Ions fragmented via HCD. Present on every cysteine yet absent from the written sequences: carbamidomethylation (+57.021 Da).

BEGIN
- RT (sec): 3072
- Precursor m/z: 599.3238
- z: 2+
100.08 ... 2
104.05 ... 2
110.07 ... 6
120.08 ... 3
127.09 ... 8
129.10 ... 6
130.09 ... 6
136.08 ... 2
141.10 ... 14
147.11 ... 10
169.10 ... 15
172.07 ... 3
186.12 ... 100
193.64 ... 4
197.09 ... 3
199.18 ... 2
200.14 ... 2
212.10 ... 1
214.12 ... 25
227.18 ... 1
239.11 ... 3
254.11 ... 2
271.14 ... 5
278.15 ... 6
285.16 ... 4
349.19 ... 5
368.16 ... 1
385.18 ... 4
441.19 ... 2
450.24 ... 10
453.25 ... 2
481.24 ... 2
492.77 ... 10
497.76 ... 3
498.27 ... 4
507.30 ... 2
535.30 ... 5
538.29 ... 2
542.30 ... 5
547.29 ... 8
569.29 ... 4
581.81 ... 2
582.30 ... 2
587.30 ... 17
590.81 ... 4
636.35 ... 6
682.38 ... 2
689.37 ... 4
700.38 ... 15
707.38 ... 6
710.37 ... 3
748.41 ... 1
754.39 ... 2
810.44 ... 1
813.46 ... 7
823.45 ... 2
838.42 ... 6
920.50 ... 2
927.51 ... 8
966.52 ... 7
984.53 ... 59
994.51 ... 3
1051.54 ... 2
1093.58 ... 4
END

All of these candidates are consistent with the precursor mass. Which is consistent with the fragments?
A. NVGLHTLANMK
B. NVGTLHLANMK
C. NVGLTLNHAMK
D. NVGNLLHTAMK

Chosen: D (NVGNLLHTAMK). A count of matched b and y ions gives 10 for A, 10 for B, 11 for C and 18 for D.

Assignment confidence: confident, 99%
Peaks accounted for:
y_1	147.11
y_2	278.15
y_3	349.19
y_4	450.24
y_5	587.30
y_6	700.38
y_7	813.46
y_8	927.51
y_9	984.53
y_9^2	492.77
y_10^2	542.30
b_2	214.12
b_3	271.14
b_4	385.18
b_5	498.27
b_7	748.41
b_9	920.50
b_10	1051.54
y_1-H2O	129.10
y_1-NH3	130.09
y_5-H2O	569.29
y_6-H2O	682.38
y_9-H2O	966.52
b_2-NH3	197.09
b_3-NH3	254.11
b_4-NH3	368.16
b_5-NH3	481.24
a_2	186.12
p-NH3^2	590.81
int GN	172.07
int LL-CO	199.18
int LL	227.18
int HT	239.11
int GNL	285.16
int HTAM	441.19
M immonium	104.05
H immonium	110.07